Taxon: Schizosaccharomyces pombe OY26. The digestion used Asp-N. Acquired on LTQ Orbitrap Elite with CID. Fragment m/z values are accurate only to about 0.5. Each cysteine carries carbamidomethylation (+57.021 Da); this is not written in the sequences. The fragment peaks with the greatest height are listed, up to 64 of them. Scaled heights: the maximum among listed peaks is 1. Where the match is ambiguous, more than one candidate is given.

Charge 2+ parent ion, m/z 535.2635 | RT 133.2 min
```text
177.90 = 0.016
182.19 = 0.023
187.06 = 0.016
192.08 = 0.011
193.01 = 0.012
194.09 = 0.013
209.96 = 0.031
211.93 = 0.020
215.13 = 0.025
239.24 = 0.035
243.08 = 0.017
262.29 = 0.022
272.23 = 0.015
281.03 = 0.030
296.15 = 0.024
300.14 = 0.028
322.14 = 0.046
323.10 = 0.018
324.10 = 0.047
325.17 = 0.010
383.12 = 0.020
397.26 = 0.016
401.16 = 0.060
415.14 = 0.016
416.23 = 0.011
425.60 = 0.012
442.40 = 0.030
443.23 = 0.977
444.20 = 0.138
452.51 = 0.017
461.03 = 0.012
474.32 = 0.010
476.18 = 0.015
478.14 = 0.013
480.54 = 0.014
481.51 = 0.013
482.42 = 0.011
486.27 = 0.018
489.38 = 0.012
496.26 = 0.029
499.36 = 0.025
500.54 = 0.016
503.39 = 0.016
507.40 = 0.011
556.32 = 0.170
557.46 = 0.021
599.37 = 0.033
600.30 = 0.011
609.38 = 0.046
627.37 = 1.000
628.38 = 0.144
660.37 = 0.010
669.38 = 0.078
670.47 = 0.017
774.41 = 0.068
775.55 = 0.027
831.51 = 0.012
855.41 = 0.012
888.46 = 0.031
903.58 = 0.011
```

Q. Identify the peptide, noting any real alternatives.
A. {"DVGELIFGGY": 0.99}

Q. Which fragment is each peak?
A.
y1 182.19
y2 239.24
y3 296.15
y4 443.23
y5 556.32
y6 669.38
b2 215.13
b4 401.16
b6 627.37
b7 774.41
b9 888.46
b5-18 496.26
b6-18 609.38
a6 599.37
y4 isotope 444.20
y5 isotope 557.46
b6 isotope 628.38
y6 isotope 670.47
b7 isotope 775.55

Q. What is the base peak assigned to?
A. m/z 627.37 is due to b6, that is, the first 6 residues (DVGELI), charge 1+.